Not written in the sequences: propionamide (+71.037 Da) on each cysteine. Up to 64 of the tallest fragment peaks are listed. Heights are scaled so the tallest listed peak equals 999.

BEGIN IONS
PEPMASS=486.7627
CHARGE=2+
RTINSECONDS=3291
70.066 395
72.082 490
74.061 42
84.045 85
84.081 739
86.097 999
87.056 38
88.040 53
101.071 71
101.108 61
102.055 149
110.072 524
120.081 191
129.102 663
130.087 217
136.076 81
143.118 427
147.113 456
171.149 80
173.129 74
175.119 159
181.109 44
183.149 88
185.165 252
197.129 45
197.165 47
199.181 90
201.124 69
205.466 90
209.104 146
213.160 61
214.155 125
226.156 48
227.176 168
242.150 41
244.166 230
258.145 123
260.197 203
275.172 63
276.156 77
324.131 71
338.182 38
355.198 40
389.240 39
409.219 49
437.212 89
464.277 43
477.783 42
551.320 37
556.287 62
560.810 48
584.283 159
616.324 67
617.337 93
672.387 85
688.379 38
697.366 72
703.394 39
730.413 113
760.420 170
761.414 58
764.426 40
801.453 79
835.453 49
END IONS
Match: HADIFLEK (confidence 99%)
Modifications: none; Calculated mass: 971.5076 Da; Explained intensity: 54%; Backbone bonds with an ion: 7 of 7; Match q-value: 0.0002; Protein's organism: Homo sapiens; Neutral mass: 971.511 Da
Interpreted peaks: 84.045 = imm E-H2O | 84.081 = imm K-NH3 | 86.097 = imm L/I | 88.040 = imm D | 101.108 = imm K | 102.055 = imm E | 110.072 = imm H | 120.081 = imm F | 129.102 = y1-H2O | 130.087 = y1-NH3 | 147.113 = y1 | 181.109 = a2 | 209.104 = b2 | 258.145 = y2-H2O | 276.156 = y2 | 324.131 = b3 | 389.240 = y3 | 409.219 = a4 | 437.212 = b4 | 556.287 = a5 | 584.283 = b5 | 697.366 = b6 | 764.426 = y6 | 835.453 = y7

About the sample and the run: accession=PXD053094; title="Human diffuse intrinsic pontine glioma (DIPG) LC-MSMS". This one is from Homo sapiens. Conditions of this sample: material: anti-Flag immunoprecipitate from whole-cell lysate; extract: Flag affinity pull-down, SDS-PAGE gel bands. Peptides were generated by digestion with trypsin. Spectra from Q Exactive HF, fragmentation method HCD.